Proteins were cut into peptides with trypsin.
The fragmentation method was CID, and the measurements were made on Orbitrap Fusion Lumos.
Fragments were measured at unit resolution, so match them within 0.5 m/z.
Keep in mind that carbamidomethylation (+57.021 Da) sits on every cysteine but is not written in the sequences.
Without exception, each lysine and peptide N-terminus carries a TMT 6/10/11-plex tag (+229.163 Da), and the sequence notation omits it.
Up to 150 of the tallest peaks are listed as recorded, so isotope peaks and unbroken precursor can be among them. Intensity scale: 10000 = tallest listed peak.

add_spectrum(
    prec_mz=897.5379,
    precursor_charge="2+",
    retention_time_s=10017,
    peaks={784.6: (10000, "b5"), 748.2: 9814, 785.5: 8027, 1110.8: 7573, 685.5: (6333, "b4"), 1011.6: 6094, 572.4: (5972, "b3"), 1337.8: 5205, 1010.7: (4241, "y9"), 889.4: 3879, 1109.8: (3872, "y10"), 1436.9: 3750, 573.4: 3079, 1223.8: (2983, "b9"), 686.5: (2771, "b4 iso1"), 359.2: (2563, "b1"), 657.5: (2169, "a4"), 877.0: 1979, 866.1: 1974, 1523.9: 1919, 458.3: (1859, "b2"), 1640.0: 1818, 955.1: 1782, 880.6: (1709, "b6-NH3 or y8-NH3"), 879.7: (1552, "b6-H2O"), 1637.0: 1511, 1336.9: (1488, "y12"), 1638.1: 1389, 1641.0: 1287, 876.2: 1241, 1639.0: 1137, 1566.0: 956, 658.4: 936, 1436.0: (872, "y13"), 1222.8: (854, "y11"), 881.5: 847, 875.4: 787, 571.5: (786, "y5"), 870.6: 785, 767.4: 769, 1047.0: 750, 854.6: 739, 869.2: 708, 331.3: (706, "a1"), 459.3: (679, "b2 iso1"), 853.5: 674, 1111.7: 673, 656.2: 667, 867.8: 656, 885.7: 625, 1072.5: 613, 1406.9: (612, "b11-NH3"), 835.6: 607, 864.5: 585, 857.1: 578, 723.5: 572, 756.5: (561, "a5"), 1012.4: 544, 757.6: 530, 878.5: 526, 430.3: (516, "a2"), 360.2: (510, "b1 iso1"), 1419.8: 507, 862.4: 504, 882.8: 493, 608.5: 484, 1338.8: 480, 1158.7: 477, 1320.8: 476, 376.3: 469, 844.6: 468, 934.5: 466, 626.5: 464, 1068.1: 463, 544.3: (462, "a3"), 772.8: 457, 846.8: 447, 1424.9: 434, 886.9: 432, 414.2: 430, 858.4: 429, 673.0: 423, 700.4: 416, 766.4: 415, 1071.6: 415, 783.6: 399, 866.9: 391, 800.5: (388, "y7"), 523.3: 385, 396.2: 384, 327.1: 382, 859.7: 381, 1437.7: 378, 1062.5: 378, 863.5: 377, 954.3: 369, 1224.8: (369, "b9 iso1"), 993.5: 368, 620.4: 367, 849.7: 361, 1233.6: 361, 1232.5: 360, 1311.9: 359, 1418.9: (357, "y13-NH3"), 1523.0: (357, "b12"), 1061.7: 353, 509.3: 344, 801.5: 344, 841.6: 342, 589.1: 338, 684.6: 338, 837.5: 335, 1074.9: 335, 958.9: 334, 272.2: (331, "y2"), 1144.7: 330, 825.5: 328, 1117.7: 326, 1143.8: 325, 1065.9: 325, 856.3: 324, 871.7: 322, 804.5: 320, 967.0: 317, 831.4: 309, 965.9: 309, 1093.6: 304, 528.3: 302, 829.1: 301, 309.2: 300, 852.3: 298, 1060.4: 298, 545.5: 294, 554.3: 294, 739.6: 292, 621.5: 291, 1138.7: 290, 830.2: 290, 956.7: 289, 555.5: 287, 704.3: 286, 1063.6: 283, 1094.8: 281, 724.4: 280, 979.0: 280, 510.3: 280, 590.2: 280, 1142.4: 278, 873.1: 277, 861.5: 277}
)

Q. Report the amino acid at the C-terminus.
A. Arginine, written R.

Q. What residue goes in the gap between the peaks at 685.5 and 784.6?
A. The step is 99.1; valine (V) has residue mass 99.1 and matches it.

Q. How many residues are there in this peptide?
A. Residues: 14.

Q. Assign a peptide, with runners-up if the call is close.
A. EVNIVLPTQSIVPR
Assignment confidence: 99%

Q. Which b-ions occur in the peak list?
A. b1, b2, b3, b4, b5, b9 and b12.

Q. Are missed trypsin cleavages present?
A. No missed sites.

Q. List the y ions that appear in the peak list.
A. y2, y5, y7, y9, y10, y11, y12 and y13.